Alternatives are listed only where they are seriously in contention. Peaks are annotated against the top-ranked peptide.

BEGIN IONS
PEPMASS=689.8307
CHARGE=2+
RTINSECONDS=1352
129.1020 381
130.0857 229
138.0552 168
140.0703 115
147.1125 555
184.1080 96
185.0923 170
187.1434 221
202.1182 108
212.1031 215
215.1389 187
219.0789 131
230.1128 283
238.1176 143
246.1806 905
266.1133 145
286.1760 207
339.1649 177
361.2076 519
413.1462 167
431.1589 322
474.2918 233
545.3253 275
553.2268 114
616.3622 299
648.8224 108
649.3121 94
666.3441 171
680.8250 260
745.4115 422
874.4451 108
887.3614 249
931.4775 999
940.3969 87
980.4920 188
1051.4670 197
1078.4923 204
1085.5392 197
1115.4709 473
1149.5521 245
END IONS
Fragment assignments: 147.11 = y1, 246.18 = y2, 361.21 = y3, 474.29 = y4, 545.33 = y5, 616.36 = y6, 745.41 = y7, 874.45 = y8, 931.48 = y9, 1078.49 = y10, 1149.55 = y11, 230.11 = b2, 129.10 = y1-H2O, 130.09 = y1-NH3, 1085.54 = y11-CH4SO, 212.10 = b2-H2O, 431.16 = b4-NH3, 887.36 = b9-H2O, 1115.47 = b11-H2O, 202.12 = a2, 680.83 = prec-H2O 2+, 219.08 = int. AM(ox)
Peptide call: QTAM(ox)GEEAAIDVK [99%]
Mods: oxidation on M4
Chemical formula: C56H95N15O23S
Mass error: +1.6 ppm
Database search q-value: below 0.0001
Protein's organism: Sordaria macrospora
Neutral mass: 1377.647 Da
Order not shown by the fragments: Q1-T2

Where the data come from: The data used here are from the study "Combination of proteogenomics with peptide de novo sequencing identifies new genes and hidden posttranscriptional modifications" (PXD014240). Sample from Sordaria macrospora. Sample details: strain: R19027 (wild type); genotype: wild type; genome: PRJNA391581; material: mycelium; time: 7 days; medium: BMM liquid medium; method: trypsin digestion, pH 8. Peptides were generated by digestion with trypsin.